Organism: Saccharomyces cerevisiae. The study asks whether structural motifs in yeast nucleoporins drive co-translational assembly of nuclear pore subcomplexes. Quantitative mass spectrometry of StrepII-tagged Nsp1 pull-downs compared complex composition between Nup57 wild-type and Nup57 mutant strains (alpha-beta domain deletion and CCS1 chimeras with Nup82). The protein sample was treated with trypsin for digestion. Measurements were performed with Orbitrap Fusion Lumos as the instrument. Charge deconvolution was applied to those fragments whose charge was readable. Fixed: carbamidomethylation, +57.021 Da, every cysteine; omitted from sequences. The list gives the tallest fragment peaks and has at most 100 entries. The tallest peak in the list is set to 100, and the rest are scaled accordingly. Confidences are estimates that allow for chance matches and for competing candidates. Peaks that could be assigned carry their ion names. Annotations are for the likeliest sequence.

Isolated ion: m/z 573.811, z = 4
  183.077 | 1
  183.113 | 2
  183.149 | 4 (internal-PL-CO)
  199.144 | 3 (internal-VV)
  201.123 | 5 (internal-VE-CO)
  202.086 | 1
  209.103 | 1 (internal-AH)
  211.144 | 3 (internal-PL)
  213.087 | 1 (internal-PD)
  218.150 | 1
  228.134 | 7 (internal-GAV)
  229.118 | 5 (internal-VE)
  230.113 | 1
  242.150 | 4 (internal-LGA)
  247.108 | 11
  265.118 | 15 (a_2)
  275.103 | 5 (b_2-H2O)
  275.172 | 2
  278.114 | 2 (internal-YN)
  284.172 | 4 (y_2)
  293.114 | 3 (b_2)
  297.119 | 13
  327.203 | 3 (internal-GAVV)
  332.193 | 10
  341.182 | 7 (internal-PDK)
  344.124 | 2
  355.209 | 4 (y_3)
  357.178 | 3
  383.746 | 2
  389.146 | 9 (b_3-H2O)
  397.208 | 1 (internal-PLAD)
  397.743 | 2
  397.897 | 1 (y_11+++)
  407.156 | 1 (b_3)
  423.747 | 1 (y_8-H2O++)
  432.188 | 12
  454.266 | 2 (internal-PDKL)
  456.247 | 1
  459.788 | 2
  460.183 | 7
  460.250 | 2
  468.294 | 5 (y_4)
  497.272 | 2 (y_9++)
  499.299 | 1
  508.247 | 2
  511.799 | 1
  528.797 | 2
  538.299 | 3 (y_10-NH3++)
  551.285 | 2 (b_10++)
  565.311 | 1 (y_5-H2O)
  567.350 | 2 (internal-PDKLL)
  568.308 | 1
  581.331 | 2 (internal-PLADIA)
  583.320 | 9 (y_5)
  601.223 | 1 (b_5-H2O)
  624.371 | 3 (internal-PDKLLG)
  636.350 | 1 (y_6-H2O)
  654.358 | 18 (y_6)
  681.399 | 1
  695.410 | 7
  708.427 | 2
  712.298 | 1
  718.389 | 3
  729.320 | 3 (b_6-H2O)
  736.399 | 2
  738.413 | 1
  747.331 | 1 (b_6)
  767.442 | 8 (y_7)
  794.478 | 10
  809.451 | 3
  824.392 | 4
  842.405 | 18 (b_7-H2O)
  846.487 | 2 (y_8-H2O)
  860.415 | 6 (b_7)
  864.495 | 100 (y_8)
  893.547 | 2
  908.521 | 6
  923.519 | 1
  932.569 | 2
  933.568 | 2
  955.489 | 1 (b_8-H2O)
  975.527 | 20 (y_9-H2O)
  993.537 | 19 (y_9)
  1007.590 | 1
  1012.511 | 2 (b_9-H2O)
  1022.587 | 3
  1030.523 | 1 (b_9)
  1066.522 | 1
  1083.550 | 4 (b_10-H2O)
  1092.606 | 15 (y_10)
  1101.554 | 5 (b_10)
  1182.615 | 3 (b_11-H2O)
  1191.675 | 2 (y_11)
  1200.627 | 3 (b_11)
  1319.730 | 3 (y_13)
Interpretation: EYNPDKLLGAVVEPLADIAHK, secure
Modifications: none; Theoretical neutral mass: 2291.2161 Da; Backbone bonds with an ion: 16 of 20; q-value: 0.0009; Source protein: Acetyl-CoA carboxylase (ACC1, Q00955); Location: 893-913; Protein's organism: Saccharomyces cerevisiae; Neutral mass: 2291.215 Da; Cleavage: one end was not made by the enzyme